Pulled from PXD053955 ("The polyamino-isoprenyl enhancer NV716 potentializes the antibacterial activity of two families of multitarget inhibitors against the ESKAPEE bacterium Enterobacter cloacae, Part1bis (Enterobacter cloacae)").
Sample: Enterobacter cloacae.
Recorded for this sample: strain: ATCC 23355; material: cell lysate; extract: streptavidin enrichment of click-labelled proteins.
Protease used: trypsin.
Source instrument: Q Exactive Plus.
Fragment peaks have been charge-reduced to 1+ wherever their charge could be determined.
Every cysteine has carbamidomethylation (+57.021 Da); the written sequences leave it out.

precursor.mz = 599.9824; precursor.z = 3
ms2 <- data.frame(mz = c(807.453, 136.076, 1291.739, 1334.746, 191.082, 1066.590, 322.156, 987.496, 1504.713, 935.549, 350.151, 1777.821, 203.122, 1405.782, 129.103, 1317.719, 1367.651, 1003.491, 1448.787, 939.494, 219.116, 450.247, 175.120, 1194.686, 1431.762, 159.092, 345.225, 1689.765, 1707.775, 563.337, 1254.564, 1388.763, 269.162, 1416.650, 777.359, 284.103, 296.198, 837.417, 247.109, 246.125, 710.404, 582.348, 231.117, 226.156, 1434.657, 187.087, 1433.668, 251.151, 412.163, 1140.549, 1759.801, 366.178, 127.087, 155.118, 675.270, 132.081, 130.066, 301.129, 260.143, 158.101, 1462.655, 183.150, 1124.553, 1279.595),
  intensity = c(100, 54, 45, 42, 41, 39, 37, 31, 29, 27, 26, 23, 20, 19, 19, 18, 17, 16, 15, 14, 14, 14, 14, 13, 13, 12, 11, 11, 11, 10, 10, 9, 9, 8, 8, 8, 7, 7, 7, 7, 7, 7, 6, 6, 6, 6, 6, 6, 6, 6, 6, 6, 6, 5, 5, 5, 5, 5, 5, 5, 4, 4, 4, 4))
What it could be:
1. YWNPK(+43.01)MKPFIFGAR	more likely than not
2. (+43.01)-YWNPKMKPFIFGAR	less likely
Same sequence; the site is what is uncertain.
Observed mass: 1796.925 Da
Annotation, taking the likeliest candidate:
  175.120 y1
  450.247 y4
  563.337 y5
  710.404 y6
  807.453 y7
  935.549 y8
  1066.590 y9
  1334.746 y11
  1448.787 y12
  350.151 b2
  1317.719 y11-NH3
  1431.762 y12-NH3
  322.156 a2
  226.156 internal KP
  260.143 internal MK
  269.162 internal PK(+43.01)
  301.129 internal WN
  136.076 imm. Y
  159.092 imm. W